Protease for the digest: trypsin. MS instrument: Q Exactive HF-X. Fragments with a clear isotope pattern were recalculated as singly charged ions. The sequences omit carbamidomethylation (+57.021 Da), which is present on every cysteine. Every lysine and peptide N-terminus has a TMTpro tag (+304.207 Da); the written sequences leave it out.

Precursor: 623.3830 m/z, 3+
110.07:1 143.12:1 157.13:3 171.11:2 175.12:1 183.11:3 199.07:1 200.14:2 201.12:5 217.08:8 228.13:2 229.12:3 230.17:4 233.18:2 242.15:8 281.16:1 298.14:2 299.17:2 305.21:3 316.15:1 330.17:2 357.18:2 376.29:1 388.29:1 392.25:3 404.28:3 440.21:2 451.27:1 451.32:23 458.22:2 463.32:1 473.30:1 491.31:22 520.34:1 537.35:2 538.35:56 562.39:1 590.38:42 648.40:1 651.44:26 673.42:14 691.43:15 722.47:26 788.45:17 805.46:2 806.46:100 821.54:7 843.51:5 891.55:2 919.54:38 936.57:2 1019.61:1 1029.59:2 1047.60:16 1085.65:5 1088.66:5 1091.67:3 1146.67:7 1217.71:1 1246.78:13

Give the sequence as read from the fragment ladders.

The precursor is at m/z 623.3830, its charge is 3+, and its neutral mass is 1867.127 Da.

y series, C-terminal residue first, counted from water plus a proton (19.018):
y1 451.32: +432.30 = K(+304.21)
y2 538.35: +87.03 = S
y3 651.44: +113.09 = L/I
y4 722.47: +71.03 = A
y5 821.54: +99.07 = V
From the last y ion to the intact peptide (MH+): 1046.59 = an open gap

b series (read from the N-terminus; start 1.007, a proton):
b1 392.25: +391.24 = S with the terminal +304.21
b2 491.31: +99.06 = V
b3 590.38: +99.07 = V
b4 691.43: +101.05 = T
b5 806.46: +115.03 = D
b6 919.54: +113.08 = L/I
b7 1047.60: +128.06 = Q
b8 1146.67: +99.07 = V
b9 1217.71: +71.04 = A
End of the b ladder to MH+ - H2O: 632.41 = an open gap

The matched peptide reads SVVTDLQVAISK and has a calculated mass of 1867.128 Da. The ladders do not distinguish L from I.

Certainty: firm
Marked peaks: 806.46 (b5); 538.35 (y2); 590.38 (b3); 919.54 (b6); 722.47 (y4); 651.44 (y3); 451.32 (y1); 491.31 (b2); 788.45 (b5-18); 1047.60 (b7); 691.43 (b4); 673.42 (b4-18); 217.08 (int TD); 242.15 (int LQ); 1146.67 (b8); 821.54 (y5); 201.12 (int VT); 305.21 (tag ion); 392.25 (b1); 229.12 (int DL); 183.11 (int VT-18); 200.14 (int QV-28); 891.55 (a6); 1029.59 (b7-18); 458.22 (int TDLQ); 357.18 (int DLQ); 228.13 (int QV); 299.17 (int QVA); 330.17 (int TDL); 171.11 (int VA); 298.14 (int VTD-18); 199.07 (int TD-18); 1019.61 (a7); 1217.71 (b9); 520.34 (y2-18); 473.30 (b2-18); 562.39 (a3); 143.12 (int VA-28); 316.15 (int VTD); 463.32 (a2)